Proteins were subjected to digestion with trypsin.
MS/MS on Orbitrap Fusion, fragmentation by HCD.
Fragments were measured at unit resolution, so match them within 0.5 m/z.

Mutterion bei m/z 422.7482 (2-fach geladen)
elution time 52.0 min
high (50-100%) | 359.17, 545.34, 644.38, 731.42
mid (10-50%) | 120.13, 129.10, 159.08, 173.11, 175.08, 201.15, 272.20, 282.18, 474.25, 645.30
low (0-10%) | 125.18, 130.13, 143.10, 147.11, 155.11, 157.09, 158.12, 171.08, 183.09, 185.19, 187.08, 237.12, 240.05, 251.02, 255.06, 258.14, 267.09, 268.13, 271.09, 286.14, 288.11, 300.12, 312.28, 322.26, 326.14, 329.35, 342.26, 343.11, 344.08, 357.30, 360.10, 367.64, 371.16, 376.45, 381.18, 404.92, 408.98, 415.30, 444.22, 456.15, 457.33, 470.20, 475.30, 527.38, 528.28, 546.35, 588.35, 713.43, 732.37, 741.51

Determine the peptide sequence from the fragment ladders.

In neutral form, the 2+ precursor at m/z 422.7482 has a mass of 843.482 Da.

Reading from the C-terminal end, the y series starts at water plus a proton (19.018):
y1 175.08: +156.06 = R
y3 359.17: +184.09 = maybe A + L/I, or P + S; order not shown
y4 474.25: +115.08 = D
y5 545.34: +71.09 = A
y6 644.38: +99.04 = V
y7 731.42: +87.04 = S
Beyond the last y ion, up to the whole peptide (MH+): 113.07 = L/I

We read the b series from the N-terminus, starting from a proton (1.007):
b2 201.15: +200.14 = maybe A + E, or L/I + S, or T + V; order not shown
b3 300.12: +98.97 = V
b4 371.16: +71.04 = A

Partial sequence: LSVAD(184.09 Da)R. L stands for leucine or isoleucine, which have the same mass.

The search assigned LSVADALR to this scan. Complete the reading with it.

The gap of 184.09 is AL, calculated 184.121.
Calculated mass 843.481 Da; observed 843.482 Da.

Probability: 0.99
Assignments: y1-18 (157.09) | a2 (173.11) | y1 (175.08) | b2-18 (183.09) | b2 (201.15) | a3 (272.20) | b3-18 (282.18) | b3 (300.12) | y3-17 (342.26) | y3 (359.17) | y3 isotope (360.10) | b4 (371.16) | y4 (474.25) | y4 isotope (475.30) | y5-18 (527.38) | y5-17 (528.28) | y5 (545.34) | y5 isotope (546.35) | y6 (644.38) | y6 isotope (645.30) | y7-18 (713.43) | y7 (731.42) | y7 isotope (732.37)